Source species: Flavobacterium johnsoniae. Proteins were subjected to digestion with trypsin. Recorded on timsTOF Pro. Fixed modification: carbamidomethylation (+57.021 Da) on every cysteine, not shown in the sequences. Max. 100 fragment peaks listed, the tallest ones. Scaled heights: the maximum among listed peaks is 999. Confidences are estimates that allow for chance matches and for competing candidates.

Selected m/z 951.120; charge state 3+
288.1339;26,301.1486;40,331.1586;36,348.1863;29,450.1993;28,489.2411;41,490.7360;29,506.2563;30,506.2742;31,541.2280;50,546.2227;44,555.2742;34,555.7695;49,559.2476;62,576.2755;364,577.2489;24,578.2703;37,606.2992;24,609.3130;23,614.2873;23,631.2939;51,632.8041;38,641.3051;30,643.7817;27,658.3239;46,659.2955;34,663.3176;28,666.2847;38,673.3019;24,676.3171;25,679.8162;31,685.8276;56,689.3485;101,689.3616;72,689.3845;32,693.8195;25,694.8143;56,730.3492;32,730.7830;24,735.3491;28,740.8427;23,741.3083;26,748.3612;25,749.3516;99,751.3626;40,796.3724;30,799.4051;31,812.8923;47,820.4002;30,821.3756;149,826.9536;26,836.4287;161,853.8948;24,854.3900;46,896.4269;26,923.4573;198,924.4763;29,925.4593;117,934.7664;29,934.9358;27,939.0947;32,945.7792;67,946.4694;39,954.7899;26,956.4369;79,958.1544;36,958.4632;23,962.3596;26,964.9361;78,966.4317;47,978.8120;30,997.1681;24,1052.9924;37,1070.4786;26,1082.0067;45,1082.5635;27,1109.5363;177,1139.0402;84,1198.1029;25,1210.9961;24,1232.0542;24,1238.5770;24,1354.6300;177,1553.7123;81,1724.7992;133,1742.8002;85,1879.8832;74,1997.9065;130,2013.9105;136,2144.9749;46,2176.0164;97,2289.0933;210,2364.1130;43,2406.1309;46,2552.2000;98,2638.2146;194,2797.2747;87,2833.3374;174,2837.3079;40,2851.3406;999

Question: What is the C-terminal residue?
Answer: Lysine [K].

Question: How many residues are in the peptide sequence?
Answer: The peptide is 25 residues long.

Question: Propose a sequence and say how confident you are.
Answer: VNSFDLADSKCFIGSTWSFISNNNK - firm

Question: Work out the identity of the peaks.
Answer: 288.1339 = internal TW; 301.1486 = b3; 331.1586 = internal DSK; 489.2411 = y4; 546.2227 = b5-NH3; 555.2742 = y9(2+); 559.2476 = y5-NH3; 576.2755 = y5; 658.3239 = b6-H2O; 659.2955 = b6-NH3; 676.3171 = b6; 689.3616 = y6; 730.3492 = b7-NH3; 740.8427 = b13-NH3(2+); 749.3516 = b13(2+); 821.3756 = b15(2+); 836.4287 = y7; 923.4573 = y8; 956.4369 = b17-NH3(2+); 964.9361 = b17(2+); 1052.9924 = y18(2+); 1082.0067 = b19(2+); 1109.5363 = y9; 1354.6300 = y12; 1724.7992 = b16-H2O; 1742.8002 = b16; 1997.9065 = b18-H2O; 2144.9749 = b19-H2O; 2176.0164 = y19; 2289.0933 = y20; 2638.2146 = y23; 2851.3406 = prec

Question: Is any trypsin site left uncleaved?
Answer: The peptide has 1, after K10.

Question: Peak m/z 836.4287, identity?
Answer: The peak at m/z 836.4287 comes from y7, that is, the last 7 residues (FISNNNK), charge 1+.